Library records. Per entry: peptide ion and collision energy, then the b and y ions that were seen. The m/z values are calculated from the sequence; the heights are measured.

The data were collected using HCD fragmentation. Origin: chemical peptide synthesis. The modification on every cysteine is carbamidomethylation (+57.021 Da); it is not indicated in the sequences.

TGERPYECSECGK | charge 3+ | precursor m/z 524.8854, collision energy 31
147.113	15	y1
159.076	21	b2
204.134	20	y2
271.140	6	b5 2+
352.672	8	b6 2+
364.165	32	y3
417.193	13	b7 2+
493.208	16	y4
580.240	37	y5
643.269	10	y10 2+
704.336	18	b6
707.790	34	y11 2+
736.301	100	y12 2+
740.270	21	y6
833.379	24	b7

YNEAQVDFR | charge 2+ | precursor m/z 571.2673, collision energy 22
175.119	7	y1
278.114	91	b2
322.187	52	y2
332.674	1	y5 2+
368.193	1	y6 2+
407.156	48	b3
432.714	5	y7 2+
437.214	42	y3
478.193	24	b4
489.736	16	y8 2+
536.283	55	y4
606.252	13	b5
664.341	79	y5
705.320	9	b6
735.378	85	y6
820.347	12	b7
864.421	100	y7
967.416	1	b8
978.464	21	y8

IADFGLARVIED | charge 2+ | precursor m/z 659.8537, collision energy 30
134.045	9	y1
185.128	52	b2
263.087	13	y2
300.155	69	b3
376.171	4	y3
422.737	16	b8 2+
436.745	1	y8 2+
447.224	3	b4
472.272	9	b9 2+
504.245	10	b5
510.280	2	y9 2+
528.814	1	b10 2+
617.329	3	b6
631.341	14	y5
702.378	45	y6
815.462	21	y7
844.468	10	b8
872.484	100	y8
943.536	26	b9
1019.552	43	y9
1056.620	28	b10
1134.579	75	y10
1185.663	3	b11
1205.616	38	y11

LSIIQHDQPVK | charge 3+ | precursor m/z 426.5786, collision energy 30
147.113	65	y1
201.123	94	b2
246.181	9	y2
314.207	14	b3
343.234	46	y3
362.193	19	y6 2+
404.222	1	b7 2+
426.222	16	y7 2+
471.293	23	y4
482.764	74	y8 2+
539.306	33	y9 2+
582.822	71	y10 2+
586.320	38	y5
723.378	100	y6
851.437	60	y7
935.495	2	b8
964.521	49	y8

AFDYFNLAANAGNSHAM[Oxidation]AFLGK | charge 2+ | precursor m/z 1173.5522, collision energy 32
147.113	7	y1
204.134	32	y2
219.113	25	b2
317.218	32	y3
334.140	100	b3
464.287	19	y4
497.203	27	b4
535.324	21	y5
644.271	16	b5
682.359	13	y6
738.357	5	y15 2+
753.396	16	y7
758.314	19	b6
851.920	5	y17 2+
871.398	39	b7
890.455	10	y8
942.436	16	b8
977.487	12	y9
1013.473	5	b9
1148.552	25	y11
1198.553	7	b11
1219.589	22	y12
1333.632	24	y13
1404.669	40	y14
1475.706	34	y15
1588.790	11	y16
1702.833	6	y17

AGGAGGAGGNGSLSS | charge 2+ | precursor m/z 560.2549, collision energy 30
106.050	29	y1
129.066	10	b2
186.087	21	b3
193.082	100	y2
257.124	18	b4
314.146	13	b5
371.167	9	b6
442.204	9	b7
727.312	9	b11
814.344	33	b12
927.428	21	b13